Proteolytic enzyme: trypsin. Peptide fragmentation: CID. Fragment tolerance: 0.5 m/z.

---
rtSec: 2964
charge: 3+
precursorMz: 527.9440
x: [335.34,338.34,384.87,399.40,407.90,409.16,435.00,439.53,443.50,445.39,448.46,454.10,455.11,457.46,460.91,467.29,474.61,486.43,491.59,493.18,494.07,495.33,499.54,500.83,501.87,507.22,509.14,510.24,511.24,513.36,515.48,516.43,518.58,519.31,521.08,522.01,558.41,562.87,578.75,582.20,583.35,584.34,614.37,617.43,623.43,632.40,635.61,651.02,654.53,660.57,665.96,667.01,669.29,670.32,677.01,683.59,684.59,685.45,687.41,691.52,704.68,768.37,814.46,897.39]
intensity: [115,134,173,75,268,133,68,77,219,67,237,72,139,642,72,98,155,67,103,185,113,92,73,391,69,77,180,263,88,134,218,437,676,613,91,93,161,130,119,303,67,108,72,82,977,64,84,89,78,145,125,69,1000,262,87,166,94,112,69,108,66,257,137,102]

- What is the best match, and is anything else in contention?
    KKVDITEVSDEYR [0.99]

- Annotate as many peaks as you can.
  669.29 y5, 457.46 b8 2+, 500.83 b9 2+, 582.20 y4, 407.90 b7 2+, 670.32 y5 iso1, 768.37 y6, 384.87 y6 2+, 558.41 b10 2+, 814.46 b7, 338.34 y2 or b3-H2O, 685.45 b6, 584.34 b5, 897.39 y7, 467.29 y3, 583.35 y4 iso1, 704.68 b12 2+

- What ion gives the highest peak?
  The annotation at m/z 669.29 is y5, which stands for the last 5 residues (SDEYR), charge 1+.

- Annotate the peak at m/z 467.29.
  You are looking at y3 at m/z 467.29, which corresponds to the last 3 residues (EYR), charge 1+.

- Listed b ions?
  b5, b6, b7, b8, b9, b10 and b12.